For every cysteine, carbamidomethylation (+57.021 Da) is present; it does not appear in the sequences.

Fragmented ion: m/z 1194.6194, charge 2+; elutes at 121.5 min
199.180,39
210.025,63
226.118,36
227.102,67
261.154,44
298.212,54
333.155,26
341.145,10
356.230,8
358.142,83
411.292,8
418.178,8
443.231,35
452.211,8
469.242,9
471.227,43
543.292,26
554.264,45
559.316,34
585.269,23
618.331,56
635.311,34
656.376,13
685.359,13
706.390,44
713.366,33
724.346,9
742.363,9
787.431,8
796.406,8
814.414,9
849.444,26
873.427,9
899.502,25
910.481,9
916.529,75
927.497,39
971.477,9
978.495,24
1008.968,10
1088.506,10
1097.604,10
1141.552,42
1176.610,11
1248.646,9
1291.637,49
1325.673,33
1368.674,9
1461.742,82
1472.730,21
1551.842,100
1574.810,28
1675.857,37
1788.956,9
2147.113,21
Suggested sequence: KNPEMITIGIDMEPIFNAINK - 99%
Explained intensity: 51%
From protein: Apolipoprotein B-100 (LOC106571178, A0A1S3M854)
Location: 2676-2696
Precursor neutral mass: 2387.224 Da
Order not fixed by the main ion series: K1-E4, G9-I10, M12-E13, P14-I15, N17-I19, N20-K21
Peak assignments:
b2-NH3	226.118
internal-PE	227.102
y2	261.154
internal-FNA	333.155
internal-NPE	341.145
y3-H2O	356.230
internal-PEM	358.142
b4-NH3	452.211
b4	469.242
internal-PEMI	471.227
internal-PIFNA	543.292
y5	559.316
internal-PIFNAI	656.376
internal-PEMITI	685.359
y6	706.390
b6	713.366
b7-H2O	796.406
b7	814.414
y8-NH3	899.502
y8	916.529
b8	927.497
b10	1097.604
y10	1176.610
y11	1291.637
y13	1461.742
y16	1788.956

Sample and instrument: Sample from Salmo salar. Conditions of this sample: material: blood plasma. Peptides were generated by digestion with trypsin. MS used: Q Exactive.